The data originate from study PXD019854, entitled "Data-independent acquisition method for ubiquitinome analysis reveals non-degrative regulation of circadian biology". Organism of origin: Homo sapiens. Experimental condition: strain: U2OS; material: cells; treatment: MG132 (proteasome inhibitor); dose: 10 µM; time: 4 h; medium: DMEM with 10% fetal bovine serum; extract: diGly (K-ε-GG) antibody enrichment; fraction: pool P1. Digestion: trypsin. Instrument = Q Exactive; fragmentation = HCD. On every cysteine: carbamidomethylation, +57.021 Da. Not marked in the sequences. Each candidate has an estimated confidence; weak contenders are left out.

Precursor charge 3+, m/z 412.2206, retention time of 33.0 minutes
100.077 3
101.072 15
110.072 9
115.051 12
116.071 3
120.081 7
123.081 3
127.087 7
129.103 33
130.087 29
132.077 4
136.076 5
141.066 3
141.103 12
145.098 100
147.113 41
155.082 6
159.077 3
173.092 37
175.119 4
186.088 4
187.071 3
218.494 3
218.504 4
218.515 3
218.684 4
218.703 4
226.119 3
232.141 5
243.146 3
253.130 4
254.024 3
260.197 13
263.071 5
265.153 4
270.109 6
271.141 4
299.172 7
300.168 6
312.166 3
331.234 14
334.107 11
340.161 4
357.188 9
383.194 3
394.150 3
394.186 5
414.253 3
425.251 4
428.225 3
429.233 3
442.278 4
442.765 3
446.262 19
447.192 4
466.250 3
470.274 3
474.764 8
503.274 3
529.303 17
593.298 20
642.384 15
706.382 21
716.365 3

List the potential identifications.
TANK[GG]LM[Oxidation]DALK
Conf.: 0.99

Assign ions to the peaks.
[(147.113, "y1"), (260.197, "y2"), (331.234, "y3"), (446.262, "y4"), (593.298, "y5"), (706.382, "y6"), (474.764, "y7++"), (173.092, "b2"), (129.103, "y1-H2O"), (130.087, "y1-NH3"), (429.233, "y4-NH3"), (529.303, "y5-CH4SO"), (642.384, "y6-CH4SO"), (442.765, "y7-CH4SO++"), (466.250, "y7-NH3++"), (155.082, "b2-H2O"), (270.109, "b3-NH3"), (145.098, "a2"), (159.077, "internal DA-CO"), (186.088, "internal AN"), (187.071, "internal DA"), (263.071, "internal M[Oxidation]D"), (334.107, "internal M[Oxidation]DA"), (357.188, "internal NK[GG]"), (428.225, "internal ANK[GG]"), (447.192, "internal LM[Oxidation]DA"), (470.274, "internal NK[GG]L")]

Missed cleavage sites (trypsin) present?
No missed sites.

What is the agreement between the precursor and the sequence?
m/z calculated: 412.2202. Resulting error: +1.0 ppm.

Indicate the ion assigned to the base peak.
The peak at m/z 145.098 comes from a2, that is, the first 2 residues (TA), charge 1+, minus CO.